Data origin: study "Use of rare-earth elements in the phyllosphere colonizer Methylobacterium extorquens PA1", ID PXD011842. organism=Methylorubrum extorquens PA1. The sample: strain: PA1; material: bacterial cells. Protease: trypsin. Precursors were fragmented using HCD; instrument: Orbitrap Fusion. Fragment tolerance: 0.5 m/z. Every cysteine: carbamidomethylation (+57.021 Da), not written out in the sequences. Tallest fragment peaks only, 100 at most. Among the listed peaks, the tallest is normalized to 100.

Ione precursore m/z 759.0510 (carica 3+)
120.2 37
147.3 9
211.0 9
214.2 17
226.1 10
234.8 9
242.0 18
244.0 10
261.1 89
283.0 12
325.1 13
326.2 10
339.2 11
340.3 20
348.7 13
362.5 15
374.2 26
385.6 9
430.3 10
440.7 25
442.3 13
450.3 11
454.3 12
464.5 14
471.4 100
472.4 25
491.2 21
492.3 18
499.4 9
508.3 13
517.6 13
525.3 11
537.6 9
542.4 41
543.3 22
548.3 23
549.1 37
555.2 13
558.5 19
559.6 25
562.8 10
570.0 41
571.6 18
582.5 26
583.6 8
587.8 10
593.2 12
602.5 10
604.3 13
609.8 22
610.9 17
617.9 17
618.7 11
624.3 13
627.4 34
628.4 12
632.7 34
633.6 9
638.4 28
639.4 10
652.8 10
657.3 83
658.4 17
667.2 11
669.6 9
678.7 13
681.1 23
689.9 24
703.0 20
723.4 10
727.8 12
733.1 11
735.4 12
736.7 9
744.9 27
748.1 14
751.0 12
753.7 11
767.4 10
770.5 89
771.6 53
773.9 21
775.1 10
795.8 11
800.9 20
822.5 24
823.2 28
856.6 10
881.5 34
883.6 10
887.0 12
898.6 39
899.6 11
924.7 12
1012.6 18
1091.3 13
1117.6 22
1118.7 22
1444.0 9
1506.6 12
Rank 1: GRDIGAGPYDDFLQIDAPINK - 99%
Mass error: +1.4 ppm
Matched intensity: 41%
Cleavages seen: 14 of 20
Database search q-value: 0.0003
Observed mass: 2274.131 Da
Ion assignments: 120.2 (imm. F) | 147.3 (y1) | 214.2 (b2) | 261.1 (y2) | 374.2 (y3) | 442.3 (b4) | 454.3 (y4-NH3) | 471.4 (y4) | 472.4 (y4 M+1) | 499.4 (b5) | 542.4 (y5) | 559.6 (b11²⁺) | 627.4 (b7) | 628.4 (b7 M+1) | 632.7 (b12²⁺) | 657.3 (y6) | 658.4 (y6 M+1) | 770.5 (y7) | 771.6 (y7 M+1) | 800.9 (b15-H2O²⁺) | 898.6 (y8) | 899.6 (y8 M+1) | 1117.6 (b11)